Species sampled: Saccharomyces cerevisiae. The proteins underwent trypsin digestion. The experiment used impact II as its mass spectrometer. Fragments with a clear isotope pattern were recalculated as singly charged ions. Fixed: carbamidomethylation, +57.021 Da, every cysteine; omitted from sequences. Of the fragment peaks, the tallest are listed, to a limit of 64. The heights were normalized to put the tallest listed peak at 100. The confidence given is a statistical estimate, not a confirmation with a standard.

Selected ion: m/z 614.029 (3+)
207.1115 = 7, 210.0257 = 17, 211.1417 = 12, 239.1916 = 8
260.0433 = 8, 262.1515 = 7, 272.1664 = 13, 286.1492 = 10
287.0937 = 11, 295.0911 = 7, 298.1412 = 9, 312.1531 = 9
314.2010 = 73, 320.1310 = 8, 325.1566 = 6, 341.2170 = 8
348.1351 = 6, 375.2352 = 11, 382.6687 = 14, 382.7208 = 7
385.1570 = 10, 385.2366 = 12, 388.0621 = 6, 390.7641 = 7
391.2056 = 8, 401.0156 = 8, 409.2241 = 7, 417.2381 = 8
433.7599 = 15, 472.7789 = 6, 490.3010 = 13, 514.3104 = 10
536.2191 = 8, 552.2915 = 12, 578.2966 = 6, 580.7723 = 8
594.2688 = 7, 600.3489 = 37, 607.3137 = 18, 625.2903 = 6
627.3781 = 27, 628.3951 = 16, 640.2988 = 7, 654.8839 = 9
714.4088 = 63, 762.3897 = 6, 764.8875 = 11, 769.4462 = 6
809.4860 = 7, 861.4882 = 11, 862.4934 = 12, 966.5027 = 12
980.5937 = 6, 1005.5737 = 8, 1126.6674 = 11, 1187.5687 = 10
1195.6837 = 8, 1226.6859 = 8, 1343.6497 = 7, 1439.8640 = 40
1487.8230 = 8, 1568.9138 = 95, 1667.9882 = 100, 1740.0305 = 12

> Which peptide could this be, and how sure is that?
TAVEIRVPLFSPLIER
Assignment confidence: firm, 99%

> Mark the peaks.
ion	m/z
y3	417.2381
y5	627.3781
y5 2+	314.2010
y6	714.4088
y7	861.4882
y12	1439.8640
y13	1568.9138
y14	1667.9882
b7	769.4462
b7 2+	385.2366
b8 2+	433.7599
b9 2+	490.3010
b10	1126.6674
y2-H2O	286.1492
y11-H2O 2+	654.8839
b11-H2O	1195.6837

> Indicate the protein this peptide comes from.
Large ribosomal subunit protein bL19m (IMG1, P25626), residues 117 to 132.

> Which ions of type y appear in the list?
y3, y5, y6, y7, y12, y13 and y14.